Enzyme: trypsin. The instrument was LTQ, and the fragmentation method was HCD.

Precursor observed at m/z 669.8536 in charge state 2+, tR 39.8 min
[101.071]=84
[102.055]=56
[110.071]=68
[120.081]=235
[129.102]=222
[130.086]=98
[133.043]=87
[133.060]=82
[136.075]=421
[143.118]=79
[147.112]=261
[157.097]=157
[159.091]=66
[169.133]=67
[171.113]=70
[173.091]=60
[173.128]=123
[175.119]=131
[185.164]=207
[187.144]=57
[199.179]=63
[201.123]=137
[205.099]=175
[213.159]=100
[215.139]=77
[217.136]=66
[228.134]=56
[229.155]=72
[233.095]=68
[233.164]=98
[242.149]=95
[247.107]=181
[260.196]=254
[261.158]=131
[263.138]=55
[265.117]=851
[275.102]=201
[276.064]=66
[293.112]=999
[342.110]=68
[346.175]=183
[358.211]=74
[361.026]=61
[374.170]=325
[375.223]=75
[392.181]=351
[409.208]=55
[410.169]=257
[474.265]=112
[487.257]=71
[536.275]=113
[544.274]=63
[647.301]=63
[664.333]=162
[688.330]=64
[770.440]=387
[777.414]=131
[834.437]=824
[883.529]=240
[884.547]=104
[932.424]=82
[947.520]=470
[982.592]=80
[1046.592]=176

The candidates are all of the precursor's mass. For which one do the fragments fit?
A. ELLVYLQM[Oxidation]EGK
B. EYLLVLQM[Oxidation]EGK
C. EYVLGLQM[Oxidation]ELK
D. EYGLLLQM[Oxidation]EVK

EYVLGLQM[Oxidation]ELK, listed as C. The matched b and y ions number 1 for A, 3 for B, 11 for C and 4 for D.

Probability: 99%
Assigned peaks:
- y(1), 147.112
- y(2), 260.196
- y(4), 536.275
- y(5), 664.333
- y(6), 777.414
- y(7), 834.437
- y(8), 947.520
- y(8)++, 474.265
- y(9), 1046.592
- b(2), 293.112
- b(3), 392.181
- y(1)-H2O, 129.102
- y(1)-NH3, 130.086
- y(5)-NH3, 647.301
- y(7)-CH4SO, 770.440
- y(7)-NH3++, 409.208
- y(9)-CH4SO, 982.592
- b(2)-H2O, 275.102
- b(3)-H2O, 374.170
- b(4)-H2O, 487.257
- b(5)-H2O, 544.274
- a(1), 102.055
- a(2), 265.117
- internal-LG-CO, 143.118
- internal-LG, 171.113
- internal-VL-CO, 185.164
- internal-VL, 213.159
- internal-LQ, 242.149
- internal-YV, 263.138
- imm. Q, 101.071
- imm. Y, 136.075